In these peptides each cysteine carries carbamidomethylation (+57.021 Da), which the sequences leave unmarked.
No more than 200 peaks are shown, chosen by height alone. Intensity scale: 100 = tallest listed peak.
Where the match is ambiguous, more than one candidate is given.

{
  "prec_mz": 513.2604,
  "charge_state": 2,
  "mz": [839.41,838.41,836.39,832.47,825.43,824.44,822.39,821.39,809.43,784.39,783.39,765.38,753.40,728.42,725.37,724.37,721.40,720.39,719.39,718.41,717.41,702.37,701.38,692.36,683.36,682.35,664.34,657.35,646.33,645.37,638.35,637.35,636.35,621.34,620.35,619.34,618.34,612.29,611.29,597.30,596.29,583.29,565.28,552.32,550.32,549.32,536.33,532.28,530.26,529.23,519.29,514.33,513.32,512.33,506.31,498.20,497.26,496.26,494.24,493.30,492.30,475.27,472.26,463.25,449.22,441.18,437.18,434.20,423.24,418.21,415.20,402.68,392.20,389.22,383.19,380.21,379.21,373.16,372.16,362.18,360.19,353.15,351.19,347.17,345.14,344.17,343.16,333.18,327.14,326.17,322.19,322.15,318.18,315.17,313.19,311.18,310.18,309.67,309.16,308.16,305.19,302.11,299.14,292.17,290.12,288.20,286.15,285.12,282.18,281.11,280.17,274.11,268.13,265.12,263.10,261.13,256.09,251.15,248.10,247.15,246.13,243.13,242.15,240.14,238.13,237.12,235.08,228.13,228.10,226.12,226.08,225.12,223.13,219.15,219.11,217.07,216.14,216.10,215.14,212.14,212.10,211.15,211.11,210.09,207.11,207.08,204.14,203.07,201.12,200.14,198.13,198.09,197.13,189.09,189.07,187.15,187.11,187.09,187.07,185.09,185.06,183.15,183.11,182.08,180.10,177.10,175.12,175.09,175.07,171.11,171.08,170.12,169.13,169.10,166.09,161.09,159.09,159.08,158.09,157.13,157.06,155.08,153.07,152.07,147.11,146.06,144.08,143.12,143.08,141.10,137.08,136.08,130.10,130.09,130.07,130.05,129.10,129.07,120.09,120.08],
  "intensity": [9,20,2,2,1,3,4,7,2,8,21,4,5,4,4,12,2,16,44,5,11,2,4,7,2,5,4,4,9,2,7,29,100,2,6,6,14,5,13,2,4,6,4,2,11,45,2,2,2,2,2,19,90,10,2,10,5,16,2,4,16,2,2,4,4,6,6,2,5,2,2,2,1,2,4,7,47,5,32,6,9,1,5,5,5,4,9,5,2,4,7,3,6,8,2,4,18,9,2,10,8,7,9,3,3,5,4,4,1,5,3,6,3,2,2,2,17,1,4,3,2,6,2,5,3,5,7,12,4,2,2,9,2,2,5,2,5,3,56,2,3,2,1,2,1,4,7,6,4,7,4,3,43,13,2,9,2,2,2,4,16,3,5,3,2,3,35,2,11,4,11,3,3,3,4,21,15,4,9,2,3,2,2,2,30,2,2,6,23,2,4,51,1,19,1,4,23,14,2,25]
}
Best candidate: EIM[Oxidation]SGLGFR [99%]
PTMs: oxidation on M3
Elemental formula: C44H72N12O14S
Calculated monoisotopic mass: 1024.5012 Da
Error: +4.9 ppm
Bonds covered: 7 of 8
Neutral mass: 1024.506 Da
Interpreted peaks: F immonium (120.08); y1-NH3+ (158.09); y1+ (175.12); a2+ (215.14); a2+ isotope (216.14); b2-H2O+ (225.12); internal-GLG (228.13); b2+ (243.13); y6-H2O++ (309.67); internal-LGF (318.18); y2+ (322.19); b3-CH4SO+ (326.17); y3-NH3+ (362.18); b3-H2O+ (372.16); b3-H2O+ isotope (373.16); y3+ (379.21); y3+ isotope (380.21); y7-H2O++ (383.19); y7++ (392.20); y4-NH3+ (475.27); y4+ (492.30); y4+ isotope (493.30); y5+ (549.32); y5+ isotope (550.32); y6-H2O+ (618.34); y6-H2O+ isotope (619.34); y6+ (636.35); y6+ isotope (637.35); y6+ 2nd isotope (638.35); y7-CH4SO+ (719.39); y7-CH4SO+ isotope (720.39); y7-CH4SO+ 2nd isotope (721.40); y7-H2O+ (765.38); y7+ (783.39); y7+ isotope (784.39); y8-CH4SO+ (832.47)

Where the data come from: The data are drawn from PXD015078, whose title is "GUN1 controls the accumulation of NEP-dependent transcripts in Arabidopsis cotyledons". This sample is of Arabidopsis thaliana origin. Recorded for this sample: strain: Col-0; genotype: wild type; material: seedlings (cotyledons); treatment: none (no lincomycin); time: 6 days after sowing; extract: soluble protein fraction. Digestion: trypsin. The peptides were measured on Q Exactive.